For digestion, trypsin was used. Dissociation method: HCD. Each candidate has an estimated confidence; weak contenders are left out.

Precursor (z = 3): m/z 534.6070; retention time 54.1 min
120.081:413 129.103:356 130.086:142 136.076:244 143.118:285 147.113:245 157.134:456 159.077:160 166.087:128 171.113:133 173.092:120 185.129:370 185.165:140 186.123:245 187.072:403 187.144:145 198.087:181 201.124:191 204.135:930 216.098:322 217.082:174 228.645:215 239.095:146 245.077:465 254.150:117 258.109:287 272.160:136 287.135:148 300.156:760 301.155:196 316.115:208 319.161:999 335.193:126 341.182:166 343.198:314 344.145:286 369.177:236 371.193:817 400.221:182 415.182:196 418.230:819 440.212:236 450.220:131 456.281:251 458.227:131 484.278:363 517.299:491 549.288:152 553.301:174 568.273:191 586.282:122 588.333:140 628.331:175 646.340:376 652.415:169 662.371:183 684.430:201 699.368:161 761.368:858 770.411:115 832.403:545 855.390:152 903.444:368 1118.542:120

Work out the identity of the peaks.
[(147.113, "y1"), (204.135, "y2"), (319.161, "y3"), (418.230, "y4"), (517.299, "y5"), (646.340, "y6"), (761.368, "y7"), (832.403, "y8"), (903.444, "y9"), (1118.542, "y11"), (185.129, "b2"), (300.156, "b3"), (371.193, "b4"), (484.278, "b5"), (699.368, "b7"), (770.411, "b8"), (129.103, "y1-H2O"), (130.086, "y1-NH3"), (186.123, "y2-H2O"), (400.221, "y4-H2O"), (628.331, "y6-H2O"), (553.301, "b6-H2O"), (157.134, "a2"), (272.160, "a3"), (343.198, "a4"), (456.281, "a5"), (159.077, "internal AD-CO"), (187.072, "internal AD"), (198.087, "internal SQ-H2O"), (201.124, "internal IS"), (216.098, "internal SQ"), (217.082, "internal DE-CO"), (245.077, "internal DE"), (258.109, "internal ADA"), (287.135, "internal SQA"), (316.115, "internal ADE"), (344.145, "internal DEV"), (415.182, "internal ADEV")]

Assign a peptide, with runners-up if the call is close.
LADAISQAADEVVDGK
How sure: confident, 99%

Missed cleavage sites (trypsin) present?
Missed cleavages: none.

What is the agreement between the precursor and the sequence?
Computed m/z 534.6054, giving +3.0 ppm error.

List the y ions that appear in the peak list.
y1, y2, y3, y4, y5, y6, y7, y8, y9 and y11.